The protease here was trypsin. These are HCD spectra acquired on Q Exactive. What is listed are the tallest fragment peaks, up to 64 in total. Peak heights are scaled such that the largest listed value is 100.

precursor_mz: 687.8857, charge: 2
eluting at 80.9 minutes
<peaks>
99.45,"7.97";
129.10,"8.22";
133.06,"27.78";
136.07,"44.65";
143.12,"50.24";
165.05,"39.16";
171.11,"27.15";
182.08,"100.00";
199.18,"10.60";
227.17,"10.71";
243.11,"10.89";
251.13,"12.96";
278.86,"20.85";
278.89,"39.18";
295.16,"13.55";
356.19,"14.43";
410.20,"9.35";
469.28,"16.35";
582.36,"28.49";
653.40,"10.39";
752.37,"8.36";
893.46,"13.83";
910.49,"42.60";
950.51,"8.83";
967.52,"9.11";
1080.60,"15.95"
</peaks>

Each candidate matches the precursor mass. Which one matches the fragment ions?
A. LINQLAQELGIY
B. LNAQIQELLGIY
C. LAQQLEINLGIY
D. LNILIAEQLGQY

A: LINQLAQELGIY. Compare the matched b and y ions: 8 for A, 4 for B, 4 for C and 1 for D.

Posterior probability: 99%
Matched peaks:
182.08 → y1
143.12 → int(LG-CO)
136.07 → immonium Y
910.49 → b8
582.36 → b5
171.11 → int(LG)
469.28 → b4
1080.60 → b10
356.19 → int(INQ)
893.46 → b8-NH3
295.16 → y2
243.11 → int(NQ)
227.17 → b2
199.18 → a2
653.40 → b6